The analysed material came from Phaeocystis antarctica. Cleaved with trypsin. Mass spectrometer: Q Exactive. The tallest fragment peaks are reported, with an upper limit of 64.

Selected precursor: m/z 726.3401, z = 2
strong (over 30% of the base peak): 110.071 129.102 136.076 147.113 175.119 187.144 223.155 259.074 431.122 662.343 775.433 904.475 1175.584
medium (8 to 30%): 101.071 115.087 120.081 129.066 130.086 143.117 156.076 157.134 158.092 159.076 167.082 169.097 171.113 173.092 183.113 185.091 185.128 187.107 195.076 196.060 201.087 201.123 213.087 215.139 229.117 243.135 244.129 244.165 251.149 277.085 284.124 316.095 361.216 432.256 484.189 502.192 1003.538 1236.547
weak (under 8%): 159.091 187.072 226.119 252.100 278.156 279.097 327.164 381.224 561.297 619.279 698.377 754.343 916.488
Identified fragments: y1 (175.119), y3 (361.216), y4 (432.256), y5 (561.297), y6 (662.343), y7 (775.433), y8 (904.475), y9 (1003.538), y11 (1175.584), b2 (277.085), y1-NH3 (158.092), b2-CH4SO (213.087), b2-H2O (259.074), b3-H2O (316.095), b4-H2O (431.122)
ID: EM[Oxidation]GDVEITEASVR
Probability: 0.99
Other contenders: none
PTMs: oxidation on M2 | Formula: C58H98N16O25S | Protein match: SEC63 domain-containing protein (PANT1444_LOCUS11892, A0A7S0ES92) | Taxon: Phaeocystis antarctica | Residues the ladder does not order: E1-M2, G3-D4, S11-V12